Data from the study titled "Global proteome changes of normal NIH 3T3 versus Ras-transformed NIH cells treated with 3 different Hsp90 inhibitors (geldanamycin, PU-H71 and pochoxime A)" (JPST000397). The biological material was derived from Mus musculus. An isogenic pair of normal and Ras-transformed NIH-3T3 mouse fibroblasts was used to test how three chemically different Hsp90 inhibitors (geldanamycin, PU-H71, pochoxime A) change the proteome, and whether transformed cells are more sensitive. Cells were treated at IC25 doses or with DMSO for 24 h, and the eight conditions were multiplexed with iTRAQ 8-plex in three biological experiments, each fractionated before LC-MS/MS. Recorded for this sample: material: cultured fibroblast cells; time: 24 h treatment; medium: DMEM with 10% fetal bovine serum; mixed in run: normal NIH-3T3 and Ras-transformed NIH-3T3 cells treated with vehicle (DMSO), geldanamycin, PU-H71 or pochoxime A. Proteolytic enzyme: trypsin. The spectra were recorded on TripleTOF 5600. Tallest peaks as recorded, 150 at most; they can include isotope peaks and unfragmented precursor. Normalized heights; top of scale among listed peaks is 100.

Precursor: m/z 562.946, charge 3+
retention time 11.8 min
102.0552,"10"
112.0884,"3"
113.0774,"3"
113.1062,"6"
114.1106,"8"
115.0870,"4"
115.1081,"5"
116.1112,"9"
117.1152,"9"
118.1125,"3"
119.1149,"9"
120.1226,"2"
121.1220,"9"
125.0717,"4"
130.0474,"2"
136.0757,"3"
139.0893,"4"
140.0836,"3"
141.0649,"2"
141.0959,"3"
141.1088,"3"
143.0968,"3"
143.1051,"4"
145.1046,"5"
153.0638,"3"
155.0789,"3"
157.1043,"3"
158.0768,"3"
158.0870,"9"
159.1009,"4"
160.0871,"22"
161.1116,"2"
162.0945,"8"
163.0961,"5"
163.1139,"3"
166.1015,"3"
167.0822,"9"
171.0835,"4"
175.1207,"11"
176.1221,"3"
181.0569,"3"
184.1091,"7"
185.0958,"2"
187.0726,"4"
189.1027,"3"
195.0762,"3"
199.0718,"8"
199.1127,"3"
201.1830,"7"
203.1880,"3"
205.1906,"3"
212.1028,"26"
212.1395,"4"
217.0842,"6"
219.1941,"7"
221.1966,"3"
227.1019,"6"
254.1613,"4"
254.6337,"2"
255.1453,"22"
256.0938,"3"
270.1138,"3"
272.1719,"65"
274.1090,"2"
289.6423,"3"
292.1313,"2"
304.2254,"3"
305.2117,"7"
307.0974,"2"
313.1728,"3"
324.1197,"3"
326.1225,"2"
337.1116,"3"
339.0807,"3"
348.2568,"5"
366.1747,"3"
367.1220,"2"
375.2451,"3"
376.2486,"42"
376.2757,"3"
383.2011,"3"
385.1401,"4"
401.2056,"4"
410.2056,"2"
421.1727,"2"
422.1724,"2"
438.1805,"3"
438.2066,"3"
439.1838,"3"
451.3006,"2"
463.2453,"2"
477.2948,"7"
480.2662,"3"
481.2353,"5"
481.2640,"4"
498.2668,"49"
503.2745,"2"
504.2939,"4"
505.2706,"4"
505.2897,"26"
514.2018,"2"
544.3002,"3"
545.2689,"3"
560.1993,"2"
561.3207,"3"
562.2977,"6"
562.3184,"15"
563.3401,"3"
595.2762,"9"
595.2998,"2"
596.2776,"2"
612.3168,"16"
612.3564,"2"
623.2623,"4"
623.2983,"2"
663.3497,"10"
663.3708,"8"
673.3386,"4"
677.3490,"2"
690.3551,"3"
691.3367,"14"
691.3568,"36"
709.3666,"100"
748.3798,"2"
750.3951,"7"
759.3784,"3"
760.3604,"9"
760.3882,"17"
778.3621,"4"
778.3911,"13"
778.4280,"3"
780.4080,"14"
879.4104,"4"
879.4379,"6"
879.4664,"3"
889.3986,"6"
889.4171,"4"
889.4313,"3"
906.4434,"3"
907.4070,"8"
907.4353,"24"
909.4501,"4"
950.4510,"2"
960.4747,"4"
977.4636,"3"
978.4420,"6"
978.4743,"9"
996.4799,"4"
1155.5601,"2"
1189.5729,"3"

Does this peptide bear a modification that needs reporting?
Yes. Mods: an iTRAQ 8-plex tag on the N-terminus.

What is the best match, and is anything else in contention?
[iTRAQ8plex]-AEGESEAPNPEPR 99%

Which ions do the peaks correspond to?
E immonium: 102.0552
R-NH3 immonium: 112.0884
reporter: 113.1062
reporter: 114.1106
reporter: 115.1081
reporter: 116.1112
reporter: 117.1152
reporter: 118.1125
reporter: 119.1149
reporter: 120.1226
reporter: 121.1220
y1: 175.1207
y1 iso1: 176.1221
int. PN-CO: 184.1091
int. EG: 187.0726
int. ES-H2O: 199.0718
int. PN: 212.1028
int. ES: 217.0842
int. PE: 227.1019
y2-H2O: 254.1613
y2-NH3: 255.1453
y2: 272.1719
whole tag: 305.2117
a1: 348.2568
b1: 376.2486
y3-H2O: 383.2011
a2: 477.2948
y4-H2O: 480.2662
y4-NH3: 481.2353
y4: 498.2668
b2: 505.2897
b3-H2O: 544.3002
y5-NH3: 595.2762
y5-NH3 iso1: 596.2776
y5: 612.3168
b4-H2O: 673.3386
b4: 691.3568
y6: 709.3666
a5: 750.3951
b5-H2O: 760.3882
b5: 778.3911
y7: 780.4080
a6: 879.4379
b6-H2O: 889.4171
b6: 907.4353
y8: 909.4501
b7-H2O: 960.4747
b7: 978.4743
y9: 996.4799
b9: 1189.5729